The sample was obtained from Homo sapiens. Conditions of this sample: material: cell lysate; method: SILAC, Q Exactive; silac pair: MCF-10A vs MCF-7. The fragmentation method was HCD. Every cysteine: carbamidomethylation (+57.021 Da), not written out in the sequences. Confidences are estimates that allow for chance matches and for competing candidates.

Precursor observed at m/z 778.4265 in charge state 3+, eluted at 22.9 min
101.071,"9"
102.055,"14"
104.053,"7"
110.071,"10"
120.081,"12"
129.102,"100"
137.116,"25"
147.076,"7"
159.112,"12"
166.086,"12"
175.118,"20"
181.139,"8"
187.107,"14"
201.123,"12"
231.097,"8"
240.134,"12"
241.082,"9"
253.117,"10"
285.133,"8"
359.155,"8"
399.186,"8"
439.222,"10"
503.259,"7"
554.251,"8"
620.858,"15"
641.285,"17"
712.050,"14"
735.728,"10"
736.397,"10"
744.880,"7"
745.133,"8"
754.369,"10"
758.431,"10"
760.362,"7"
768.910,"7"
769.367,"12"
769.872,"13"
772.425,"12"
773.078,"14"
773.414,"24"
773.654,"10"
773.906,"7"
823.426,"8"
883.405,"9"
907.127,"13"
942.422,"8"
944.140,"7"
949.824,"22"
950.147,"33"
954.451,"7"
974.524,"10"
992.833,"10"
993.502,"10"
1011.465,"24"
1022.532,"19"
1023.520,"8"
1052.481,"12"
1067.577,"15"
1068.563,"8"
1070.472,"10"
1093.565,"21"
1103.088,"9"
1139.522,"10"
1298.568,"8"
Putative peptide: KAWGGKKENLKAAQEEYVKR - 90%
Molecular formula: C104H169N31O30 | Calculated monoisotopic mass: 2332.2652 Da | Matched intensity: 22% | Bond coverage: 7 of 19 | Protein's organism: Homo sapiens | Residues the ladder does not order: G4-K11, A13-Q14, E15-K19
What each peak is:
- 101.071: Imm-Q
- 102.055: Imm-E
- 175.118: y1
- 503.259: y8-NH3^2
- 620.858: b11^2
- 712.050: y18^3
- 735.728: y19^3
- 772.425: parent-H2O^3
- 823.426: y6
- 974.524: y17^2
- 1022.532: y8
- 1067.577: y18^2
- 1093.565: y9
- 1103.088: y19^2